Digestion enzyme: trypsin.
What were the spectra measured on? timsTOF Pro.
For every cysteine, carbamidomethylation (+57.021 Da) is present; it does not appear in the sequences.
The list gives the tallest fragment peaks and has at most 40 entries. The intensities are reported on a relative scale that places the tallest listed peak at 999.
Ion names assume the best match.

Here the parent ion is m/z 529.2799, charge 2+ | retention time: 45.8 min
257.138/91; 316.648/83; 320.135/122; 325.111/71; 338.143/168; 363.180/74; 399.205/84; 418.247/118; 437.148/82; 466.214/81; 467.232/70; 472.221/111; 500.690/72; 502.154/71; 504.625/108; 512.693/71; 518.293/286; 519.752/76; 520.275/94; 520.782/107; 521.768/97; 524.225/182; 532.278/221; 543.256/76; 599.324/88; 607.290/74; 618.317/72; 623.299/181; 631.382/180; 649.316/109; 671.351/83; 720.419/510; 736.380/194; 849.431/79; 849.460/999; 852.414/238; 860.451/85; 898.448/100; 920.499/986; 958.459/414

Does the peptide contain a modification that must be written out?
No, none.

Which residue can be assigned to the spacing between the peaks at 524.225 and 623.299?
Peak-to-peak difference 99.074; matches valine (V), residue mass 99.068.

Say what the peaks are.
720.419,y5
849.460,y6
920.499,y7
338.143,b3
524.225,b4
623.299,b5
736.380,b6
418.247,y3-NH3
320.135,b3-H2O
520.275,parent-H2O++

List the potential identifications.
HAEWVLFR
How sure: 0.99
Runners-up: nothing close

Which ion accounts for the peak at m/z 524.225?
m/z 524.225: b4, the first 4 residues (HAEW), charge 1+.

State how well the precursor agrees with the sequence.
Theoretical m/z = 529.2825, thus error = -5.0 ppm.